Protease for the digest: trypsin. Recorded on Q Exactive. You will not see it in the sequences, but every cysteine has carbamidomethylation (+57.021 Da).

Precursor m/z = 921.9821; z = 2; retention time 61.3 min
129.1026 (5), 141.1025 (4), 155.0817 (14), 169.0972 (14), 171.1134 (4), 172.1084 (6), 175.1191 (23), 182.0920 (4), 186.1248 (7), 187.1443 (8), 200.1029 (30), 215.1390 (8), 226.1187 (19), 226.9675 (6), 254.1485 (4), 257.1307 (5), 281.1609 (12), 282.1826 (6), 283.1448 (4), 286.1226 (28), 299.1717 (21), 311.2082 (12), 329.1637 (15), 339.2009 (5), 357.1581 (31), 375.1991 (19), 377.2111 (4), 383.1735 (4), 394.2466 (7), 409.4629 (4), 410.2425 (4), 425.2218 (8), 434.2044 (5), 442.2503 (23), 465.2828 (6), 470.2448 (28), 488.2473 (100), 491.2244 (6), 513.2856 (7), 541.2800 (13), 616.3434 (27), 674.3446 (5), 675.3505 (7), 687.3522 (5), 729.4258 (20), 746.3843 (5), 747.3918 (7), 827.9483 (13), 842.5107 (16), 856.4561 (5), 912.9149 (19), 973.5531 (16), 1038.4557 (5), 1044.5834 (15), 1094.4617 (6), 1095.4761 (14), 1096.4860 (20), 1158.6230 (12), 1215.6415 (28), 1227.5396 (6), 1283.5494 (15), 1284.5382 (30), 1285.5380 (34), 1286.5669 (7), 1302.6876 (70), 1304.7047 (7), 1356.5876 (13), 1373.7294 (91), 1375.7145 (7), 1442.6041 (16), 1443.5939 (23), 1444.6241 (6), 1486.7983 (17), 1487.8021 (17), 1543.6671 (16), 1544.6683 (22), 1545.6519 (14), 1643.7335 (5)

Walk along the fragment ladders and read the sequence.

The neutral mass calculated from the precursor m/z 921.9821 and charge 2+ is 1841.950 Da.

y ladder from the C-terminus, baseline water + proton = 19.018:
y1 175.1191: +156.1013 = R
y ion 488.2473: +313.1282 = a gap of unknown composition
y ion 616.3434: +128.0961 = K
y ion 729.4258: +113.0824 = L/I
y ion 842.5107: +113.0849 = L/I
y ion 973.5531: +131.0424 = M
y ion 1044.5834: +71.0303 = A
y ion 1158.6230: +114.0396 = N
y ion 1215.6415: +57.0185 = G
y ion 1302.6876: +87.0461 = S
y ion 1373.7294: +71.0418 = A
y ion 1486.7983: +113.0689 = L/I
Going from the last y ion to the whole peptide (MH+): 356.16 = a gap of unknown composition

Start at 1.007 (a proton) and follow the b series from the N-terminus:
b ion 286.1226: +285.1153 = a gap of unknown composition
b ion 357.1581: +71.0355 = A
b ion 470.2448: +113.0867 = L/I
b ion 541.2800: +71.0352 = A

From these steps alone: [285.1153 Da]ALASGNAMLLK[313.1282 Da]R. L stands for leucine or isoleucine, which have the same mass.

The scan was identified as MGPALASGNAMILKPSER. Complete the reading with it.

The gap of 285.1153 is MGP, calculated 285.115.
The gap of 313.1282 is PSE, calculated 313.127.
Peptide mass: 1841.949 Da (calculated).

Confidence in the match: 99%
Annotation:
- 488.2473: y4
- 1373.7294: y13
- 1302.6876: y12
- 357.1581: b4
- 1215.6415: y11
- 470.2448: b5
- 286.1226: b3
- 616.3434: y5
- 175.1191: y1
- 442.2503: a5
- 729.4258: y6
- 226.1187: GPA internal
- 1487.8021: y14 M+1
- 1486.7983: y14
- 842.5107: y7
- 973.5531: y8
- 329.1637: a4
- 1044.5834: y9
- 155.0817: GP internal
- 169.0972: PA internal
- 541.2800: b6
- 827.9483: y16++
- 1158.6230: y10
- 513.2856: a6
- 282.1826: PAL internal
- 687.3522: y13++
- 856.4561: y17++
- 339.2009: GPAL internal
- 141.1025: PA-CO internal